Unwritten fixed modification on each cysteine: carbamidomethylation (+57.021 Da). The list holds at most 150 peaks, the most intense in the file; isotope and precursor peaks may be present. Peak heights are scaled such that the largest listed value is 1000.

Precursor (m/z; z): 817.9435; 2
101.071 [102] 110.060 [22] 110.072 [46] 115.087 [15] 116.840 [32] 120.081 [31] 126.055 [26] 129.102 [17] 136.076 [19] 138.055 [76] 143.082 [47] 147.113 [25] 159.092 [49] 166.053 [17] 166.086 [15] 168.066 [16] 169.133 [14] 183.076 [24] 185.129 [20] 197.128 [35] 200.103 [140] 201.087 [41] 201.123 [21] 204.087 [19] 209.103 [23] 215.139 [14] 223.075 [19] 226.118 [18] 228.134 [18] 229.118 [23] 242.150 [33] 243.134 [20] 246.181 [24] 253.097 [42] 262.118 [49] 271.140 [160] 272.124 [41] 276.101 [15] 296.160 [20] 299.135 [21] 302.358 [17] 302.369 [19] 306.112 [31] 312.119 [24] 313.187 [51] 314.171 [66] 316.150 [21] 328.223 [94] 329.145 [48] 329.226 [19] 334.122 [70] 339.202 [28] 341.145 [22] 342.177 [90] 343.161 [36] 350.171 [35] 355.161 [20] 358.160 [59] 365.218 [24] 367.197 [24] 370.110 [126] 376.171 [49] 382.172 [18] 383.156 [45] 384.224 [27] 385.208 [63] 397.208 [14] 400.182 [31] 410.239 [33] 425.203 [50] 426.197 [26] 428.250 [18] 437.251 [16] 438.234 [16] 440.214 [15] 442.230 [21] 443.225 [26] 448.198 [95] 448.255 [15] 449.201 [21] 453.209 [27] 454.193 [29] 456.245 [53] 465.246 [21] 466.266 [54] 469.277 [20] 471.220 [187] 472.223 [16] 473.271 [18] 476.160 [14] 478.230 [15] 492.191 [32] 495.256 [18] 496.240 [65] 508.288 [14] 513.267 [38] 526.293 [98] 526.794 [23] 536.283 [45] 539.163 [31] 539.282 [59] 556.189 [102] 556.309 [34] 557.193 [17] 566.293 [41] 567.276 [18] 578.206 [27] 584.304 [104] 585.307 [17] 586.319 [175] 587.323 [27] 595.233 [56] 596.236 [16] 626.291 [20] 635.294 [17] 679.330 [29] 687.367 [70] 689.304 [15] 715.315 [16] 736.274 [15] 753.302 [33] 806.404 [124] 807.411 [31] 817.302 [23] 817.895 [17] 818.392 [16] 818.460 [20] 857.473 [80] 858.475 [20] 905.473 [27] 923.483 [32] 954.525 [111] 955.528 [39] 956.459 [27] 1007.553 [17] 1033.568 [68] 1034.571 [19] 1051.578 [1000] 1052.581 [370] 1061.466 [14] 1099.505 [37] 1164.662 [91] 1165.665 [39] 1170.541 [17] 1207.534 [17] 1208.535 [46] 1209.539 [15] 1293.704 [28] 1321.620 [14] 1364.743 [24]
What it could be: {"AAQAELPPGITPQDVK": "99%"}
Mods: none
Chemical formula: C72H119N19O24
Intensity explained: 55%
Order not shown by the fragments: G9-I10, P12-D14
Peak labels: [(1051.578, "y10"), (1052.581, "y10 isotope"), (471.220, "b5"), (586.319, "y5"), (271.140, "b3"), (200.103, "int. AQ"), (954.525, "y9"), (584.304, "b6"), (101.071, "immonium Q"), (526.293, "y10++"), (1164.662, "y11"), (342.177, "b4"), (857.473, "y8"), (687.367, "y6"), (1033.568, "y10-H2O"), (314.171, "int. AEL"), (466.266, "int. PPGIT"), (329.145, "int. QAE"), (143.082, "b2"), (201.087, "int. AE"), (566.293, "b6-H2O"), (1165.665, "y11 isotope"), (955.528, "y9 isotope"), (343.161, "int. QDV"), (197.128, "int. IT-H2O"), (556.309, "a6"), (400.182, "int. AQAE"), (454.193, "b5-NH3"), (1293.704, "y12"), (587.323, "y5 isotope"), (453.209, "b5-H2O"), (443.225, "a5"), (147.113, "y1"), (246.181, "y2"), (365.218, "int. LPPG"), (1364.743, "y13"), (183.076, "int. AE-H2O"), (526.794, "y10++ isotope"), (341.145, "int. PQD"), (442.230, "int. QAEL"), (858.475, "y8 isotope"), (243.134, "int. EL"), (296.160, "int. AEL-H2O"), (1034.571, "y10-H2O isotope"), (567.276, "b6-NH3"), (226.118, "int. PQ"), (129.102, "y1-H2O"), (585.307, "b6 isotope"), (472.223, "b5 isotope"), (440.214, "int. PQDV"), (115.087, "a2"), (215.139, "int. IT")]

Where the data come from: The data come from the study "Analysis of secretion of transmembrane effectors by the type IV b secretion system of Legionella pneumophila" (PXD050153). Sampled organism(s): Legionella pneumophila. Digestion enzyme: trypsin. Recorded with HCD fragmentation (instrument: Q Exactive).